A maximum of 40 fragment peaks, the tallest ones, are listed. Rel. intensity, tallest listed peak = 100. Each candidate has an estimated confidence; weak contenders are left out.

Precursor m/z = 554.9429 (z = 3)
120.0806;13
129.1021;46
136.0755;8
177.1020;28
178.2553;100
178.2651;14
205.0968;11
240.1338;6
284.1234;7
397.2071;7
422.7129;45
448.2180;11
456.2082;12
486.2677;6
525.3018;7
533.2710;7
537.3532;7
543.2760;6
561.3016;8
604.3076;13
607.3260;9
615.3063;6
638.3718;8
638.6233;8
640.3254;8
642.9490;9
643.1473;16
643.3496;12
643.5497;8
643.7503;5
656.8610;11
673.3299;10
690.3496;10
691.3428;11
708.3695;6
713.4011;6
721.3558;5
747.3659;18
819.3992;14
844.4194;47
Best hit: GFEKAASQPGELKDW
P(correct): 99%
Lower-ranked matches: none found
Formula: C75H111N19O24 | Precursor error: +1.2 ppm | Share of listed intensity explained: 48% | Bond coverage: 9 of 14 | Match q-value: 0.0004 | Protein match: Carboxypeptidase E (CPE, P16870) | Taxon: Homo sapiens | Precursor neutral mass: 1661.807 Da | Order not shown by the fragments: G1-F2, E3-A5, K13-W15
Peak identities:
- 120.0806: immonium F
- 177.1020: a2
- 205.0968: b2
- 284.1234: int. PGE
- 397.2071: int. PGEL
- 422.7129: y7++
- 448.2180: y3
- 525.3018: int. PGELK
- 533.2710: b5
- 561.3016: y4
- 604.3076: b6
- 640.3254: int. PGELKD
- 673.3299: b7-H2O
- 690.3496: y5
- 691.3428: b7
- 721.3558: b14-NH3++
- 747.3659: y6
- 819.3992: b8
- 844.4194: y7

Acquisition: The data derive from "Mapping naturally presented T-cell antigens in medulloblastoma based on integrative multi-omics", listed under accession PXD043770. Species: Homo sapiens. Peptides analyzed as is, no protease digest. The measurements used Orbitrap Fusion Lumos as the mass spectrometer and HCD for fragmentation.